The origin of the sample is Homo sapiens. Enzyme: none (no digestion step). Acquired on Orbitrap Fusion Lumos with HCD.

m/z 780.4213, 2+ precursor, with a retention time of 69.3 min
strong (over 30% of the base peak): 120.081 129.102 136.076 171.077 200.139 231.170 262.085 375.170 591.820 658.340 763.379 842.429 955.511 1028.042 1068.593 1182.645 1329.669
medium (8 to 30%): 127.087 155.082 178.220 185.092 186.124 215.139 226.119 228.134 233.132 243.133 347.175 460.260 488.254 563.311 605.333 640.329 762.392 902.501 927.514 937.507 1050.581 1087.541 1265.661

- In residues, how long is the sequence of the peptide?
  Residues: 15.

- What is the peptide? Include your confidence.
  LEAKTDPSILGGM(ox)IV - almost certain, 99%

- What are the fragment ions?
  y2 231.170
y6 605.333
y9 902.501
b2 243.133
b6 658.340
b8 842.429
b9 955.511
b10 1068.593
b11++ 563.311
b12 1182.645
b12++ 591.820
b13 1329.669
b6-H2O 640.329
b9-H2O 937.507
b10-H2O 1050.581
a2 215.139
a9 927.514
internal PS 185.092
internal AK 200.139
internal LGG 228.134
internal GGM(ox) 262.085
internal LGGM(ox) 375.170

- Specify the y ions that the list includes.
  y2, y6 and y9.

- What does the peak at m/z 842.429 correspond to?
  At m/z 842.429: b8, corresponding to the first 8 residues (LEAKTDPS), charge 1+.

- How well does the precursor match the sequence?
  The error is +0.3 ppm, given a calculated m/z of 780.4211.

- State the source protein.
  ATP synthase peripheral stalk subunit OSCP, mitochondrial (ATP5PO, P48047), residues 173 to 187.